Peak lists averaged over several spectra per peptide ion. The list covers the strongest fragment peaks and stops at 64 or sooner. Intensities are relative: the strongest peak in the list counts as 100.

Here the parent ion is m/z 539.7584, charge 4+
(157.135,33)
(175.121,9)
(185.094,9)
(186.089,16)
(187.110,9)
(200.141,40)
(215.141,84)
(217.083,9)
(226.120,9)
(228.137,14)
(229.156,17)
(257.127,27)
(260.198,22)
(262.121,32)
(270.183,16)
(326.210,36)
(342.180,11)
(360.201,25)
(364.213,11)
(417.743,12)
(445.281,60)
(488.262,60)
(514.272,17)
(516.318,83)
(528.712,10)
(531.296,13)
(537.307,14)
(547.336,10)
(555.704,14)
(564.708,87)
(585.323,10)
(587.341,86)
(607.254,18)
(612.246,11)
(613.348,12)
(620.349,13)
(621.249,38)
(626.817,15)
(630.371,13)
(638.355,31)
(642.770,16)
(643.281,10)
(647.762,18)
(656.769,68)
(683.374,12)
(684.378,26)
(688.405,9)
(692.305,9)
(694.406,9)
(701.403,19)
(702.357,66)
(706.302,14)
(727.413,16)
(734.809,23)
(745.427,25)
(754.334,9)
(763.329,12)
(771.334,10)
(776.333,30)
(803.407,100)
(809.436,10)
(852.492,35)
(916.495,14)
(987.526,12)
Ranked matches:
1) SGETEDATIADLAVGTAAGQIK + a potassium ion in place of a proton (+37.956 Da) (site open) (0.90)
Taxon: Escherichia coli
What each peak is:
228.137  int AVG
257.127  int AGQ
260.198  y2
364.213  y8-H2O 2+
445.281  y4
516.318  y5
626.817  y13 2+
688.405  y7
727.413  y8-H2O
745.427  y8

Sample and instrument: Taxonomy: Escherichia coli. Fragment ions were generated by HCD.